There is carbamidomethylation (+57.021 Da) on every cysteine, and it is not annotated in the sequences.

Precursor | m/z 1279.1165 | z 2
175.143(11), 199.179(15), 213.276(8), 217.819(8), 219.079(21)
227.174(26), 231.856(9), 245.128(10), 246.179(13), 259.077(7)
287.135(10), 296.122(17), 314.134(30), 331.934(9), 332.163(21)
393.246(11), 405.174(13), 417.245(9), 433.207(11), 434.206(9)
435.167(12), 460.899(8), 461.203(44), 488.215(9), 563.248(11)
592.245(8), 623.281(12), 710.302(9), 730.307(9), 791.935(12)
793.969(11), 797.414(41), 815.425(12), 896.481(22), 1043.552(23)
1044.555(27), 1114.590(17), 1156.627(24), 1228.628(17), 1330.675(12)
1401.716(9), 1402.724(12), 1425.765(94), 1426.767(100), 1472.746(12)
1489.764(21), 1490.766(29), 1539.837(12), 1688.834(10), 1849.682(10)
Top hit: M(ox)ALEMESFIPATPFGIM(ox)ELLER (0.90)
Mods: oxidation on M1 and oxidation on M17; Precursor error: -5.1 ppm; Matched intensity: 44%
Assigned peaks: {"y13-CH4SO iso1": 1426.767, "y13-CH4SO": 1425.765, "b4": 461.203, "y13 iso1": 1490.766, "y10-CH4SO": 1156.627, "b2": 219.079, "b3": 332.163, "y13": 1489.764, "y13-NH3": 1472.746, "a4": 433.207, "y2-NH3": 287.135, "y3": 417.245, "b5": 592.245}

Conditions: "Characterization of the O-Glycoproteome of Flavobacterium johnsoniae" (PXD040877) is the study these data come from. Species of origin: Flavobacterium johnsoniae UW101. Sample conditions: strain: UW101; material: soluble fraction; extract: SDS-PAGE gel bands, trypsin digest. Digestion enzyme: trypsin. MS instrument: Orbitrap Fusion Lumos.